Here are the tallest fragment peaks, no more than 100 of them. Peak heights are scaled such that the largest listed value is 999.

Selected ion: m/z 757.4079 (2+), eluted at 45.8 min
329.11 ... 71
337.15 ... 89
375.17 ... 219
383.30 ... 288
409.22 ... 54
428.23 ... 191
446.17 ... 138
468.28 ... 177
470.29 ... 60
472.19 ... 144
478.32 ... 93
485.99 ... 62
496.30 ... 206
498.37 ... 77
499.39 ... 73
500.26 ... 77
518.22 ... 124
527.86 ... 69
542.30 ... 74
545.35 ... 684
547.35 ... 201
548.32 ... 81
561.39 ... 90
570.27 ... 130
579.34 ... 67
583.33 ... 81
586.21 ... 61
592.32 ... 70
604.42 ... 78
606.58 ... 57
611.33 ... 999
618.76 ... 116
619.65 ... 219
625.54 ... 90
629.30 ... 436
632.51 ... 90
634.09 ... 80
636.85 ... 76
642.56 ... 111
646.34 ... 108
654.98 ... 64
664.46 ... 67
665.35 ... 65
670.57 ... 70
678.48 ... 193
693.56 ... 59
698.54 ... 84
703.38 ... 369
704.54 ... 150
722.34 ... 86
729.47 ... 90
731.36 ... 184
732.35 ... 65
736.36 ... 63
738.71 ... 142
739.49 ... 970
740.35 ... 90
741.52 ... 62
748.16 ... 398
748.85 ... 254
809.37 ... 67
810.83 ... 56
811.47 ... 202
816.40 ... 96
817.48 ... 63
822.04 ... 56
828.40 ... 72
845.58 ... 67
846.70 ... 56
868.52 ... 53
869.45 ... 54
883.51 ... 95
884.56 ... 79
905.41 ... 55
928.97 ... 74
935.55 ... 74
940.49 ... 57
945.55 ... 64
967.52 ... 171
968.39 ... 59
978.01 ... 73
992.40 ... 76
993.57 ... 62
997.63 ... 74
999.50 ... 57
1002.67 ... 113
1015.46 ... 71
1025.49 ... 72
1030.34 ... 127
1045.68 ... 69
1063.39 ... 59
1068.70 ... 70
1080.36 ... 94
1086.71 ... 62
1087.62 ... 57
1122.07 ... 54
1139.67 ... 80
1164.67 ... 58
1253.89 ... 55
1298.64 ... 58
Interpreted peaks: 329.11 -> b4, 375.17 -> y3, 428.23 -> b5, 446.17 -> y4, 542.30 -> a7, 547.35 -> y5, 548.32 -> y5 isotope, 570.27 -> b7, 629.30 -> y6-NH3 or y13++, 646.34 -> y6, 703.38 -> y7, 704.54 -> y7 isotope, 748.16 -> precursor-H2O++, 811.47 -> b9, 816.40 -> y8, 817.48 -> y8 isotope, 868.52 -> b10, 967.52 -> b11, 968.39 -> b11 isotope, 997.63 -> y10-H2O, 1139.67 -> b13
Likeliest peptide: AADAVAAQLGVTAAER
ID confidence: good, 90%
Runners-up: none in contention
Mods: none
Elemental formula: C63H108N20O23
Calculated mass: 1512.7896 Da
Matched intensity: 26%
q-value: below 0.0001
Neutral mass: 1512.801 Da
Order not shown by the fragments: A1-A4, A14-R16

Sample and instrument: This sample is of Cutibacterium granulosum DSM 20700 origin. The digesting enzyme was trypsin. Instrument: Orbitrap Fusion Lumos; fragmentation: CID. Fragment m/z values are accurate only to about 0.5.